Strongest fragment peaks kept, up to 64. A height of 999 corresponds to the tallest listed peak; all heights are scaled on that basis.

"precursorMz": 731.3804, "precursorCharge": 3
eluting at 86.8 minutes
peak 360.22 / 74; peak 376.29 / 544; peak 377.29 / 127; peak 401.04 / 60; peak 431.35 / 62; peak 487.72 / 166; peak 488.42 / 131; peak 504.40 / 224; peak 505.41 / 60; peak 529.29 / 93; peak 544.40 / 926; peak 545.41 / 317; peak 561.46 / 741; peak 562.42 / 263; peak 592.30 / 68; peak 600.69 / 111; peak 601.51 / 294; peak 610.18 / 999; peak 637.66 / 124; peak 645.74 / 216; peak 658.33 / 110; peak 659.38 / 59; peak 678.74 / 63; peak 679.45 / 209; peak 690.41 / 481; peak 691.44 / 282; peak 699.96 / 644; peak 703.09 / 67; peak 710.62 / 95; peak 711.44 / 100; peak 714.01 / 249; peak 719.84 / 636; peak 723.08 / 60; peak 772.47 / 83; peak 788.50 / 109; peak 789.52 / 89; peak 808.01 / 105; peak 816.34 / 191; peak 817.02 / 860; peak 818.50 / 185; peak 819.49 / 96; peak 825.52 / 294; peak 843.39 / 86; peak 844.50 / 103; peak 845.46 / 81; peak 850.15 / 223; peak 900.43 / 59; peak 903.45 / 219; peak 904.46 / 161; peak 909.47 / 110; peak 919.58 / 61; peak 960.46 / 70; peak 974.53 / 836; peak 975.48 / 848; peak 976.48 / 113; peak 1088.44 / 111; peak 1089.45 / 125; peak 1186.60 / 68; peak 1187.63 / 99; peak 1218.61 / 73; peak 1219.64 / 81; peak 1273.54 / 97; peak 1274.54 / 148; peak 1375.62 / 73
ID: [TMT6plex]-NSLPFDAPDSTQEGQK[TMT6plex] - very strong, 99%
Modifications: a TMT 6/10/11-plex tag on the N-terminus and a TMT 6/10/11-plex tag on K16; Calculated mass: 2191.1163 Da; Explained intensity: 49%; Backbone bonds with an ion: 11 of 15; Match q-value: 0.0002; Taxon: Homo sapiens; Measured neutral mass: 2191.119 Da; Order taken from the database: N1-S2, P4-F5, P8-D9, E13-G14
Fragment annotation:
y1	376.29
y1 M+1	377.29
b2	431.35
y2	504.40
y2 M+1	505.41
b3	544.40
b3 M+1	545.41
y3 or y8 2+	561.46
y9 2+	610.18
b10 2+	637.66
y10 2+	645.74
b11-H2O 2+	678.74
y4	690.41
y4 M+1	691.44
y11 2+	703.09
b5	788.50
y5	818.50
y5 M+1	819.49
b6	903.45
b6 M+1	904.46
y6	919.58
b7	974.53
b9	1186.60
y9	1218.61
b10	1273.54

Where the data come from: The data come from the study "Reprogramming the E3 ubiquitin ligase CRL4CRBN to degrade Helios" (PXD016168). The biological material was derived from Homo sapiens. Conditions of this sample: run type: fraction series; strain: Jurkat; material: cells; health: T-cell acute lymphoblastic leukemia cell line; time: 4 hours; tmt channels: vehicle (DMSO) x3, ALV1 1 µM, ALV2 1 µM; fraction: 7. The sample was digested using trypsin. Acquisition: CID on Orbitrap Fusion Lumos. Fragments were measured at unit resolution, so match them within 0.5 m/z.